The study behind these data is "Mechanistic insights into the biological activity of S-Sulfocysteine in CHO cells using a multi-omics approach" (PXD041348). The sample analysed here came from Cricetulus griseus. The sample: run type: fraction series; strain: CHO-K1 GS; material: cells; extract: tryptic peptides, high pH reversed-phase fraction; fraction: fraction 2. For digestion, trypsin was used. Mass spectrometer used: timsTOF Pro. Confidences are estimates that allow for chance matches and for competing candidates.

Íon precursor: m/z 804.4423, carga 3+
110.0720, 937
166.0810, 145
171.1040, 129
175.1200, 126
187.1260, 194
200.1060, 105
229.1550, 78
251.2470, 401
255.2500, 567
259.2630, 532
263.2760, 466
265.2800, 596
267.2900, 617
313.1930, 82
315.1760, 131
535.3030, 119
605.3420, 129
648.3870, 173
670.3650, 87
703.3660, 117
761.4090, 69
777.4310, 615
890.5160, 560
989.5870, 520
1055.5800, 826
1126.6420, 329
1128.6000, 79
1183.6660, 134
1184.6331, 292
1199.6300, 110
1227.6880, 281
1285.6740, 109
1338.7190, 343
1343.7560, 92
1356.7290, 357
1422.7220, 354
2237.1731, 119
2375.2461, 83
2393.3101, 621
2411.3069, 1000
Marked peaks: 175.12 -> y(1) +R; 1055.58 -> y(10); 1184.63 -> y(11) +E; 1285.67 -> y(12) +T; 1422.72 -> y(13) +H; 761.41 -> y(14)^2 +V; 535.30 -> b(2) +(+304.21)-ET; 648.39 -> b(3) +I; 777.43 -> b(4) +E; 890.52 -> b(5) +L; 989.59 -> b(6) +V; 1126.64 -> b(7) +H; 1227.69 -> b(8) +T; 1356.73 -> b(9) +E; 2237.17 -> b(18); 703.37 -> y(13)-NH3^2; 605.34 -> b(8)-H2O^2; 1338.72 -> b(9)-H2O; 2411.31 -> precursor; 110.07 -> imm H
Hits:
- (+304.21)-ETIELVHTEPTSVAQLPSR (near certain, 99%)
Chemical formula: C99[13C]7H176N26[15N]2O35
Calculated mass: 2410.3028 Da
Precursor error: +0.9 ppm
Matched intensity: 58%
Bond coverage: 9 of 18
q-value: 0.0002
Observed mass: 2410.305 Da
Order not shown by the fragments: E1-T2, P10-S18